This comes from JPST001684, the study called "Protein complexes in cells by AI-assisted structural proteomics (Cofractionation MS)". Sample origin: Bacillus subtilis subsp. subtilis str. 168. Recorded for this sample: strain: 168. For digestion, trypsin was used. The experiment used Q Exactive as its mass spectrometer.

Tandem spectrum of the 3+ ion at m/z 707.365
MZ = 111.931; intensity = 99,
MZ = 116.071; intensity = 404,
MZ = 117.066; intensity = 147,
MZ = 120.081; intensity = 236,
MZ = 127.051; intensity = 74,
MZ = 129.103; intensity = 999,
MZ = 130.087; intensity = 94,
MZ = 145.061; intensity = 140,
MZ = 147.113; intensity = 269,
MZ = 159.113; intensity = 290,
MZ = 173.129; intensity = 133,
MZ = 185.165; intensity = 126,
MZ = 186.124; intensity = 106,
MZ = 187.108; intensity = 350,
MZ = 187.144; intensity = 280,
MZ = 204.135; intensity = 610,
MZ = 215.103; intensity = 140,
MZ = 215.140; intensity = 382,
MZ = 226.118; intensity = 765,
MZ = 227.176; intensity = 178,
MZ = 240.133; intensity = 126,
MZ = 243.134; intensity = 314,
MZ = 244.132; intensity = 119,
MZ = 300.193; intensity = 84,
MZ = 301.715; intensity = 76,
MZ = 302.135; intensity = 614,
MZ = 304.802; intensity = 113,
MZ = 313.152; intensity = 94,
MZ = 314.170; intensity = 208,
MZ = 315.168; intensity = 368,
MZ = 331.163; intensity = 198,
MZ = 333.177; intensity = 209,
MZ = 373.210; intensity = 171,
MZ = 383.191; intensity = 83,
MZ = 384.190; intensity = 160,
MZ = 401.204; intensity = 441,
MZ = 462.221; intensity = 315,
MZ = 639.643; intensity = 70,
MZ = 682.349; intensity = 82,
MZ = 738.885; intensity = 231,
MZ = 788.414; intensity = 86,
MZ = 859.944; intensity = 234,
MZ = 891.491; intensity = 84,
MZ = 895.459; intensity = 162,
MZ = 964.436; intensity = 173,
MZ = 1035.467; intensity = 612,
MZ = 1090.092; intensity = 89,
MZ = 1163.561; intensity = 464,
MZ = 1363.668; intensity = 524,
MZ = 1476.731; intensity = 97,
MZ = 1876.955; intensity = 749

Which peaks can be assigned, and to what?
{"y1-H2O": 129.103, "b3-H2O": 226.118, "y17": 1876.955, "int SAE[Methyl]": 302.135, "y9": 1035.467, "y2": 204.135, "y12": 1363.668, "y10": 1163.561, "int VSAE[Methyl]": 401.204, "int E[Methyl]V-CO": 215.140, "y3-H2O": 315.168, "y2-NH3": 187.108, "y4": 462.221, "int E[Methyl]V": 243.134, "y1": 147.113, "y15²⁺": 859.944, "y13²⁺": 738.885, "y3": 333.177, "int AE[Methyl]V": 314.170, "b4": 331.163, "y8": 964.436, "y16²⁺": 895.459, "b5-H2O": 384.190, "a2": 117.066, "int AE[Methyl]": 215.103, "b2": 145.061, "b3": 244.132, "y2-H2O": 186.124, "y1-NH3": 130.087, "b4-H2O": 313.152, "y14²⁺": 788.414, "int VIS": 300.193, "y12²⁺": 682.349, "b2-H2O": 127.051}

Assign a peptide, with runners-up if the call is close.
GSVSAE[Methyl]VISLKAEEMIEEGK
Match confidence: 0.90
Also possible: nothing close

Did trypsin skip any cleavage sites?
No cut occurred after K11, so the count is 1.

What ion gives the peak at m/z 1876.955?
The peak at m/z 1876.955 comes from y17, that is, the last 17 residues (SAEVISLKAEEMIEEGK), charge 1+.